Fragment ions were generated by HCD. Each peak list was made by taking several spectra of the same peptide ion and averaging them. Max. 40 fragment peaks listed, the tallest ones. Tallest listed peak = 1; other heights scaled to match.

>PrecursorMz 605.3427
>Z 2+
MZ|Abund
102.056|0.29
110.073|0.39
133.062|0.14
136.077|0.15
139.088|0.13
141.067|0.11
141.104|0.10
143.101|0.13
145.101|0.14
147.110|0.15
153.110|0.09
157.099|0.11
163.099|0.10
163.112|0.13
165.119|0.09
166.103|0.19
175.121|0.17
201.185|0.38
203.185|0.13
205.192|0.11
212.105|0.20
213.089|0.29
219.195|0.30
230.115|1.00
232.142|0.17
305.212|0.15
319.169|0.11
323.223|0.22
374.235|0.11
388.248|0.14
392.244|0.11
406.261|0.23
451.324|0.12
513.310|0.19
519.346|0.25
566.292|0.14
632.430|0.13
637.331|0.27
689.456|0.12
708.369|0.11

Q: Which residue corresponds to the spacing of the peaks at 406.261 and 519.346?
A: The two peaks differ by 113.085; this matches leucine or isoleucine (L/I), residue mass 113.084.

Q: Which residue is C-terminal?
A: N, that is, asparagine.

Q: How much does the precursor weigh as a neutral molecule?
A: Neutral mass: 1208.671 Da; formula: (m/z − 1.00728) × 2.

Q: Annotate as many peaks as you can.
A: 133.062 is y1, 230.115 is y2, 406.261 is b1, 519.346 is b2, 632.430 is b3, 689.456 is b4, 212.105 is y2-H2O, 213.089 is y2-NH3, 305.212 is cleaved tag

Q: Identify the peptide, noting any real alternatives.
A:
  [+304.2054]-TIIGFGSPN 0.99

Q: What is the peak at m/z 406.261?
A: Peak at m/z 406.261, assigned b1: the first residue (T), charge 1+.

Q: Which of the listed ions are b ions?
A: b1, b2, b3 and b4.